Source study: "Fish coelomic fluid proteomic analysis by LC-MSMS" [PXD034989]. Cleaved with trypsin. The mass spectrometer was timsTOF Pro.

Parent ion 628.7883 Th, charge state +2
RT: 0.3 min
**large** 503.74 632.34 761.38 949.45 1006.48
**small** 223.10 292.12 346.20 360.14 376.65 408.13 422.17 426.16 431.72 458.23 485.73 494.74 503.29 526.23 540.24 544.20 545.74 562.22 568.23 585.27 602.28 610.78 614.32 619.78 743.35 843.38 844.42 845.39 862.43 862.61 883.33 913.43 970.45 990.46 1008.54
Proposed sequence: SYGSTEEEAKR (confidence 0.99)
Modifications: none
Formula: C51H81N15O22
Calculated monoisotopic mass: 1255.5681 Da
Explained intensity: 76%
Backbone bonds with an ion: 8 of 10
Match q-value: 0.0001
Residues the ladder does not order: A9-R11
Peak annotations:
mz,ion
1006.48,y9
949.45,y8
632.34,y5
761.38,y6
503.74,y9^2+
862.43,y7
223.10,a2
585.27,y10^2+
619.78,precursor-H2O^2+
494.74,y9-H2O^2+
503.29,y4
845.39,y7-NH3
614.32,y5-H2O
431.72,y7^2+
844.42,y7-H2O
458.23,int EEAK
883.33,b8